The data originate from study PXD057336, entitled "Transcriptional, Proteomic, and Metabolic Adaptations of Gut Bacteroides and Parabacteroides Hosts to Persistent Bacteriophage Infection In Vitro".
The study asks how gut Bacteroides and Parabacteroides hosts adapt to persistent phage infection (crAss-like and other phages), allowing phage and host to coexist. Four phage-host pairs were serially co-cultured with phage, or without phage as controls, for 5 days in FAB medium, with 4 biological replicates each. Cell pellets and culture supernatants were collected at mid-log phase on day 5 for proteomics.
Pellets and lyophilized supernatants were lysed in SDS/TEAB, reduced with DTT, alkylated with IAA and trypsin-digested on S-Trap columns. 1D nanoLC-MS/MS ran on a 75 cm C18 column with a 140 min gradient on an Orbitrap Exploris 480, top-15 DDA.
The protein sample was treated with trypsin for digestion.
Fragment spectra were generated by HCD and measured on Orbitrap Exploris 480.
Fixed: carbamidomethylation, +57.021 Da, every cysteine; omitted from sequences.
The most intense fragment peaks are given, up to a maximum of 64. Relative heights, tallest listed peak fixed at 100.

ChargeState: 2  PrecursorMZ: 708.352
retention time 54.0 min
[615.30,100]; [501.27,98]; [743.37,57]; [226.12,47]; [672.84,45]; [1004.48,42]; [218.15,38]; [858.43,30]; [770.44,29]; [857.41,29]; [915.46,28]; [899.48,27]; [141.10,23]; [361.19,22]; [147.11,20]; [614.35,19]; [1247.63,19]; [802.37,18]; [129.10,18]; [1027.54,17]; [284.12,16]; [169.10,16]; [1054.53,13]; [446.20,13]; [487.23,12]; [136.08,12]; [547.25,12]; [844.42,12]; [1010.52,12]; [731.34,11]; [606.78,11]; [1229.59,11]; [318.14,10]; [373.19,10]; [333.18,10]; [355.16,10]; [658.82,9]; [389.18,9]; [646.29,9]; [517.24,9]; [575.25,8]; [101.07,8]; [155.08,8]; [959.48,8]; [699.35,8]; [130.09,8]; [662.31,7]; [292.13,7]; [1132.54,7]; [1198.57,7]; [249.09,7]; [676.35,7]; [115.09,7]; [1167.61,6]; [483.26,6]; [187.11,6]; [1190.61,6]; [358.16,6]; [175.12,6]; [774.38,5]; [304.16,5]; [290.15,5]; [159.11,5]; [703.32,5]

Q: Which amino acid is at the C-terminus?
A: R, arginine.

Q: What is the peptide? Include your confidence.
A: VSPQFNPVGGEER
Certainty: confident, 99%

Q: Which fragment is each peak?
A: [(175.12, "y1"), (304.16, "y2"), (547.25, "y5"), (743.37, "y7"), (857.41, "y8"), (1004.48, "y9"), (1132.54, "y10"), (1229.59, "y11"), (615.30, "y11 2+"), (658.82, "y12 2+"), (187.11, "b2"), (606.78, "y11-NH3 2+"), (169.10, "b2-H2O"), (159.11, "a2"), (373.19, "int. PQF"), (487.23, "int. PQFN"), (101.07, "Imm-Q")]